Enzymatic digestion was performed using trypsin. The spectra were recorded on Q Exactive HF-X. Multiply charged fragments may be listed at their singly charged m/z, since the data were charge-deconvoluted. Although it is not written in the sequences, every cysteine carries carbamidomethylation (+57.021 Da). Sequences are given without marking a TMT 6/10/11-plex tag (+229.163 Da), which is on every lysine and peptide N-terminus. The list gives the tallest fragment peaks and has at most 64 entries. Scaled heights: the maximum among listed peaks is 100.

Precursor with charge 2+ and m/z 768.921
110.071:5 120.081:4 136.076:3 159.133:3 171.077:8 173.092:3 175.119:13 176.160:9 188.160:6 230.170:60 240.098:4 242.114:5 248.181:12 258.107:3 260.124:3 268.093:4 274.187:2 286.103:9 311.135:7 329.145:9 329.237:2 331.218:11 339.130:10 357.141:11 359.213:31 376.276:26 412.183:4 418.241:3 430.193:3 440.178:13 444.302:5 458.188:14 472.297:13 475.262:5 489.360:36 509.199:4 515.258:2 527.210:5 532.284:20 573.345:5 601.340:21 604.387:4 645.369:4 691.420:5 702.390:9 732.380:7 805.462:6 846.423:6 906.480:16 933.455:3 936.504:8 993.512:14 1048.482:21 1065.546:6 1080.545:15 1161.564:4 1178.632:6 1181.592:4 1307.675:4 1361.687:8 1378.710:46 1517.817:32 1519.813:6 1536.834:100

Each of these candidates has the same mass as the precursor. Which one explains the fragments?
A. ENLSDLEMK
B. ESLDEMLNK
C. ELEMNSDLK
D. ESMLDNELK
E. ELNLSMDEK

Choice C, ELEMNSDLK.

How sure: high, 99%
Peaks accounted for:
tag ion: 230.170
a1: 331.218
b1: 359.213
y1: 376.276
internal-NSDL: 430.193
a2: 444.302
b2: 472.297
y2: 489.360
a3: 573.345
b3: 601.340
y3: 604.387
y4: 691.420
b4: 732.380
y5: 805.462
b5: 846.423
b6: 933.455
y6: 936.504
b7: 1048.482
y7: 1065.546
b8: 1161.564
y8: 1178.632
parent: 1536.834